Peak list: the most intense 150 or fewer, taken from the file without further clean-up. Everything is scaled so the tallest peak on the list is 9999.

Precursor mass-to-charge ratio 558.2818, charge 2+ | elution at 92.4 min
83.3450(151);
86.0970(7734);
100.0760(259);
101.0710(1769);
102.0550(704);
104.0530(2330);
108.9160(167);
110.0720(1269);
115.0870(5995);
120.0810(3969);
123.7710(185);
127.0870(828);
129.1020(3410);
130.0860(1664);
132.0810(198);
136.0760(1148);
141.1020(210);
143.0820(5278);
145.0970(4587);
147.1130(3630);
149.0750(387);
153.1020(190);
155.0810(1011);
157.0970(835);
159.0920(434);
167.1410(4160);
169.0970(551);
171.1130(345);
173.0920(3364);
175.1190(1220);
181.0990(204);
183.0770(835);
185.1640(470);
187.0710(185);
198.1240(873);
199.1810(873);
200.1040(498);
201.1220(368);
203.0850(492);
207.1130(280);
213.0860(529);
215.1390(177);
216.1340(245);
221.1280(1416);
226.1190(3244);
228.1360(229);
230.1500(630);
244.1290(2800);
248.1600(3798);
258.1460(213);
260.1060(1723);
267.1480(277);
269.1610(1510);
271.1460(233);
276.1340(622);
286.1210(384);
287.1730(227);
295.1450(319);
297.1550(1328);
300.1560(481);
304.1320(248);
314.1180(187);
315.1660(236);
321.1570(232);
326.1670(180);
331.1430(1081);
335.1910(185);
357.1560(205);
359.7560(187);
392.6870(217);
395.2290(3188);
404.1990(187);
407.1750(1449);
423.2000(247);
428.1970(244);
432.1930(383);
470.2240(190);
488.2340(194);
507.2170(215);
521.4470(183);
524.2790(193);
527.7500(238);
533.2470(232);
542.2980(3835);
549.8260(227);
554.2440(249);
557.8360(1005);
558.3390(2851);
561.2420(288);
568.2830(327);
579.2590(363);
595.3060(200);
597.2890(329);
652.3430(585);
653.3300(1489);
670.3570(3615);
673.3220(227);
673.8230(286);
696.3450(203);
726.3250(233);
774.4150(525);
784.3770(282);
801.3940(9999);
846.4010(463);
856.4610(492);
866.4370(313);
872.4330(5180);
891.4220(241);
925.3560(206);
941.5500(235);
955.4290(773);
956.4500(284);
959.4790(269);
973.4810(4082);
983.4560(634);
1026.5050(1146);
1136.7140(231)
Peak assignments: 801.3940 -> y(6); 115.0870 -> a(2); 143.0820 -> b(2); 872.4330 -> y(7); 145.0970 -> int(AT-28); 973.4810 -> y(8); 120.0810 -> immonium F; 542.2980 -> y(4); 248.1600 -> y(2); 147.1130 -> y(1); 670.3570 -> y(5); 129.1020 -> y(1)-18; 173.0920 -> int(AT); 226.1190 -> b(3)-18; 395.2290 -> y(3); 244.1290 -> b(3); 104.0530 -> immonium M; 101.0710 -> immonium Q; 260.1060 -> int(MQ); 130.0860 -> y(1)-17; 653.3300 -> y(5)-17; 407.1750 -> int(MQF); 297.1550 -> b(4)-18; 1026.5050 -> y(9)-18; 331.1430 -> int(AMQ); 155.0810 -> int(AT-18); 230.1500 -> y(2)-18; 276.1340 -> int(QF); 652.3430 -> y(5)-18; 203.0850 -> int(AM); 286.1210 -> int(TAM-18); 432.1930 -> int(TAMQ); 295.1450 -> int(FF); 956.4500 -> y(8)-17; 784.3770 -> y(6)-17; 267.1480 -> int(FF-28); 554.2440 -> int(MQFF); 304.1320 -> int(TAM); 423.2000 -> int(QFF); 216.1340 -> a(3); 428.1970 -> b(5)-18; 315.1660 -> b(4); 287.1730 -> a(4); 392.6870 -> y(6)-17^2
Assignment: AATAMQFFTK (99%)
Modified residues: none; Theoretical neutral mass: 1114.5481 Da; Matched intensity: 67%; Bonds covered: 8 of 9; Protein: GTP cyclohydrolase 1 (Gch1, P22288); Species: Rattus norvegicus; Order not shown by the fragments: none

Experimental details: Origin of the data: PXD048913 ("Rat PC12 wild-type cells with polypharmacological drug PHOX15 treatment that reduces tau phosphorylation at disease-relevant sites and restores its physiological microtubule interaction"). organism=Rattus norvegicus. The proteins underwent trypsin digestion. Run on Q Exactive.